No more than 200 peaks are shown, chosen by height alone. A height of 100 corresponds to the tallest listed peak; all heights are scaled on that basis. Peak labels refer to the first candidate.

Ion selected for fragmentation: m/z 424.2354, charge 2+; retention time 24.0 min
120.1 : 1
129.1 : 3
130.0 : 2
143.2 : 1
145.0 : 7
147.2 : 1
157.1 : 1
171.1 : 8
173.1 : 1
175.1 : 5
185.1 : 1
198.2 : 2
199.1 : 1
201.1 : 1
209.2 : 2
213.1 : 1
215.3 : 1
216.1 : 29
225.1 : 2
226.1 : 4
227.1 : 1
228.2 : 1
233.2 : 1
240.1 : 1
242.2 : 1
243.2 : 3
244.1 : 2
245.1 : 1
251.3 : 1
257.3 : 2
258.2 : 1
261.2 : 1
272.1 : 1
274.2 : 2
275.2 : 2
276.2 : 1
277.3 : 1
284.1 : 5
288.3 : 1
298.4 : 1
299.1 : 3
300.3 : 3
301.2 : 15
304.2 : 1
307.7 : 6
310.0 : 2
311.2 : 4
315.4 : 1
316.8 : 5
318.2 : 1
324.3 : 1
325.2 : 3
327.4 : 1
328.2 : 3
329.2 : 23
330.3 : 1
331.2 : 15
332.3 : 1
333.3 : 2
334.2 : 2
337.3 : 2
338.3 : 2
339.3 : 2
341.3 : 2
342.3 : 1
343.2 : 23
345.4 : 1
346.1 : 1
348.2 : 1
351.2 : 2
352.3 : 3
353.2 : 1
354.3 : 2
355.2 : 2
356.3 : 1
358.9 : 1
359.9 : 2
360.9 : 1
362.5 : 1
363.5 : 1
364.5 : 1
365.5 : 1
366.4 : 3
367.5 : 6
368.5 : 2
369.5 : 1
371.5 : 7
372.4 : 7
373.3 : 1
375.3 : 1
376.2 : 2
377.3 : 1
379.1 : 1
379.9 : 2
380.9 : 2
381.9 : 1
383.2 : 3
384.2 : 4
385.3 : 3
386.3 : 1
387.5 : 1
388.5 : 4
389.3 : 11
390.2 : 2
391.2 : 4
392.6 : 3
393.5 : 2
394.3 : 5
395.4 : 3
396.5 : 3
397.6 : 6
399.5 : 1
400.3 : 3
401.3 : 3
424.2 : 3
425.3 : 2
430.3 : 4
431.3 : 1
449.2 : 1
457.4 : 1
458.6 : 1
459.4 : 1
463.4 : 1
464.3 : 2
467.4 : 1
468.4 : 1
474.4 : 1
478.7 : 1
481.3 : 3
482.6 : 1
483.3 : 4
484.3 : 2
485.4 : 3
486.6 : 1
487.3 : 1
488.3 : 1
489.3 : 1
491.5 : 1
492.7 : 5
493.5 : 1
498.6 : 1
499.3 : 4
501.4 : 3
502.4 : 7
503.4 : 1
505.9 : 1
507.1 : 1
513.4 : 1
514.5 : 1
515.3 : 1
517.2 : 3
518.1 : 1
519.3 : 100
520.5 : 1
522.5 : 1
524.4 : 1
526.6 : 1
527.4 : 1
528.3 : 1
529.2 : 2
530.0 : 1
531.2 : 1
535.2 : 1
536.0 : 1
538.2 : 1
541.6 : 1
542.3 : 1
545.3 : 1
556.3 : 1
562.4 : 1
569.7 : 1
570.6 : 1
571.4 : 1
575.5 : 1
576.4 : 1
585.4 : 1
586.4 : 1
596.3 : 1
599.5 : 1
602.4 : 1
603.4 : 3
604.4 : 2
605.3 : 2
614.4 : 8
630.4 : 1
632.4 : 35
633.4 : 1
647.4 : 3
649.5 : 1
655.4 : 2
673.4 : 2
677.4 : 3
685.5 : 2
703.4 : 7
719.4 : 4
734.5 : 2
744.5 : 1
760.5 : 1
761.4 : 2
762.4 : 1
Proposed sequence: unknown
Precursor neutral mass: 846.456 Da

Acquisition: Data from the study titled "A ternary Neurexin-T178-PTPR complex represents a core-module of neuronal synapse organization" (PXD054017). The study covers Mus musculus and Rattus norvegicus. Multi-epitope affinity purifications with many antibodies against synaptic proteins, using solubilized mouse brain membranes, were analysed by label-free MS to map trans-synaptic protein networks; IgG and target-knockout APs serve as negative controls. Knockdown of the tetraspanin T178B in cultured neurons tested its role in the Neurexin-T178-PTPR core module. Experimental condition: material: brain membrane fraction; treatment: affinity purification with anti-TAFA1; method: Orbitrap Elite, CID top10. The peptides result from digestion with trypsin. Note that fragmentation was by CID. Low-resolution MS/MS; allow 0.5 m/z on fragment masses.